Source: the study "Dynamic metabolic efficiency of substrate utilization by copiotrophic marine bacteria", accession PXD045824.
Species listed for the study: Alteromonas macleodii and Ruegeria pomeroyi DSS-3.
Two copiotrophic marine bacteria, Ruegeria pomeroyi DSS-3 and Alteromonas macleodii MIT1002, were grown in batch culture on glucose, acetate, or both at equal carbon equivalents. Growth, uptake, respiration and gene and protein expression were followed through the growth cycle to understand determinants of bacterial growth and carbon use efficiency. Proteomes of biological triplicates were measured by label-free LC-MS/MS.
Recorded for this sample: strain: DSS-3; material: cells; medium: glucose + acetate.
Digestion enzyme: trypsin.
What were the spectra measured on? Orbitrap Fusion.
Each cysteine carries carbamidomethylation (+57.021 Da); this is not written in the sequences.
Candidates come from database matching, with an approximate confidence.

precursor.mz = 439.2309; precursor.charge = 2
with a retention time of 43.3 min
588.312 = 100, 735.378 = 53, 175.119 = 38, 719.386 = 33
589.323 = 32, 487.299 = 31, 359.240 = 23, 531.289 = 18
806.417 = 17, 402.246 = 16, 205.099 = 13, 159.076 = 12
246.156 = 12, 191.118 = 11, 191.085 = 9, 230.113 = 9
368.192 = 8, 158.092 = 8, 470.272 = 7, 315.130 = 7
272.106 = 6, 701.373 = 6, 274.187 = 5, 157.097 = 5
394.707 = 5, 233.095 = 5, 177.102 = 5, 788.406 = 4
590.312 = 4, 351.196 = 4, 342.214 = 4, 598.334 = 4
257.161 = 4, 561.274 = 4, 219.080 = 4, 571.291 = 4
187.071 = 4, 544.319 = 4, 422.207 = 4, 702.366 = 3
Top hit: ASMTQLAR
Chance of being right: 0.99
Mods: none; Formula: C35H64N12O12S; Calculated monoisotopic mass: 876.4487 Da; Bond coverage: 6 of 7; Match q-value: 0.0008
Labelled peaks: [(175.12, "y1"), (246.16, "y2"), (359.24, "y3"), (487.30, "y4"), (719.39, "y6"), (806.42, "y7"), (159.08, "b2"), (158.09, "y1-NH3"), (342.21, "y3-NH3"), (470.27, "y4-NH3"), (701.37, "y6-H2O"), (702.37, "y6-NH3"), (788.41, "y7-H2O"), (394.71, "y7-H2O++"), (272.11, "b3-H2O")]
Apparently also in the isolation window: AAFGEQVR, charge 2, m/z 439.23; its peaks: y2 274.19, y3 402.25, y4 531.29, y5 588.31, y6 735.38